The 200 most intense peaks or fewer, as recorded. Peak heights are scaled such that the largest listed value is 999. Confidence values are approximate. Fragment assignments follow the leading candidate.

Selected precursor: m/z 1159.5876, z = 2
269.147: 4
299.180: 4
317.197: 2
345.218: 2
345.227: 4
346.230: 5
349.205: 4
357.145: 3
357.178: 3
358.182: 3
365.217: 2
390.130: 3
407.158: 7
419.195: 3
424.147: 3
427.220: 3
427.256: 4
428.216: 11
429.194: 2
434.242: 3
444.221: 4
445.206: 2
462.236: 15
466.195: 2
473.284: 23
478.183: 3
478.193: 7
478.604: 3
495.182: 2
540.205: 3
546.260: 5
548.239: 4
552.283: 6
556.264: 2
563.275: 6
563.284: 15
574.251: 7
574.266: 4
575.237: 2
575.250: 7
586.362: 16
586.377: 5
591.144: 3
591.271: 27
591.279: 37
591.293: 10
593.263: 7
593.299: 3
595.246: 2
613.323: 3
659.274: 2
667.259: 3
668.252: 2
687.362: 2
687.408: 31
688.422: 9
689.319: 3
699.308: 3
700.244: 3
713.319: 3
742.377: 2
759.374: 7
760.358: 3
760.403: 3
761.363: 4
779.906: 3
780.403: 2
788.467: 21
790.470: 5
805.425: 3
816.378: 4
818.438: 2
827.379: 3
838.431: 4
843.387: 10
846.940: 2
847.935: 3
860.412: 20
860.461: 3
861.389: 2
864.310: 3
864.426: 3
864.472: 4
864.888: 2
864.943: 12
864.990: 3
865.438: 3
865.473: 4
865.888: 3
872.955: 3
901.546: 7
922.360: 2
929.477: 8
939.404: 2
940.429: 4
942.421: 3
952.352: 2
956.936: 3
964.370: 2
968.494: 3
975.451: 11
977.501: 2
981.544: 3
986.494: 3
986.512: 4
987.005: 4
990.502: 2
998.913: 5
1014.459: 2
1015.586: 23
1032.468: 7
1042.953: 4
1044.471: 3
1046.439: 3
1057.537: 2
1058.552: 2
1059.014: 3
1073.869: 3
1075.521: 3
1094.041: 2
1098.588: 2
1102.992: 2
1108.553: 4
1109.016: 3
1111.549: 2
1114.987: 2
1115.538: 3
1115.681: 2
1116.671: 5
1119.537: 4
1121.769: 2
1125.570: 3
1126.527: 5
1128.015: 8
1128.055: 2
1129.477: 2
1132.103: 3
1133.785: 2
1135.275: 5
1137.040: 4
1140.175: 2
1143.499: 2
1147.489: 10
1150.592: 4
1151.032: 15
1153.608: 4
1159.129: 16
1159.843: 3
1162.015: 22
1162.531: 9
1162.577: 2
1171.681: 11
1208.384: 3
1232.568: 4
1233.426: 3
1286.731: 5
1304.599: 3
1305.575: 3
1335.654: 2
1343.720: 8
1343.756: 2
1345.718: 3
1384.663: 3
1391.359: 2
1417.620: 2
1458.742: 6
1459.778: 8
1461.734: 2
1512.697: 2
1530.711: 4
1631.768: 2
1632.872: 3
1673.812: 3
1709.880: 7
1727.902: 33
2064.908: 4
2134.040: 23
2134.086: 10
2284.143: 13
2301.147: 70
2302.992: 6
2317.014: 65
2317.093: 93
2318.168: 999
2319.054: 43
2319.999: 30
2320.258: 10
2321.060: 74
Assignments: 345.227 -> y3, 473.284 -> y4, 586.362 -> y5, 687.408 -> y6, 788.467 -> y7, 901.546 -> y8, 1015.586 -> y9, 1171.681 -> y11, 1286.731 -> y12, 1343.720 -> y13, 1458.742 -> y14, 1727.902 -> y17, 2134.040 -> y20, 462.236 -> b4, 591.279 -> b5, 759.374 -> b7, 860.412 -> b8, 975.451 -> b9, 1032.468 -> b10, 1147.489 -> b11, 1417.620 -> b14, 1530.711 -> b15, 1631.768 -> b16, 1709.880 -> y17-18, 1059.014 -> y20-17^2+, 1094.041 -> y21-18^2+, 444.221 -> b4-18, 445.206 -> b4-17, 574.251 -> b5-17, 843.387 -> b8-17, 1014.459 -> b10-18, 1129.477 -> b11-18, 1512.697 -> b15-18, 434.242 -> a4, 563.284 -> a5, 1150.592 -> parent-18^2+, 2318.168 -> parent
Suggested sequence: IAYNEPATN[Deamidated]GDGVNLTTIQGIR (confidence 0.98)
Theoretical neutral mass: 2317.1550 Da; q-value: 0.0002; Stretches of unproven order: I1-A2, Y3-N4, P6-A7, G12-V13, G20-R22

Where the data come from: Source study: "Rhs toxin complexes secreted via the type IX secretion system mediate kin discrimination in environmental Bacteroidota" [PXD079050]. Organism(s): Chryseobacterium nematophagum. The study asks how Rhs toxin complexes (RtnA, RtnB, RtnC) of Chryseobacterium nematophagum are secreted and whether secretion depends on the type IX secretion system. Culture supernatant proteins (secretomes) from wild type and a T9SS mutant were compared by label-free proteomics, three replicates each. Recorded for this sample: material: culture supernatant (secreted proteins); time: overnight culture; extract: TCA precipitation. The peptides come from proteins digested with trypsin. Data were collected on timsTOF HT.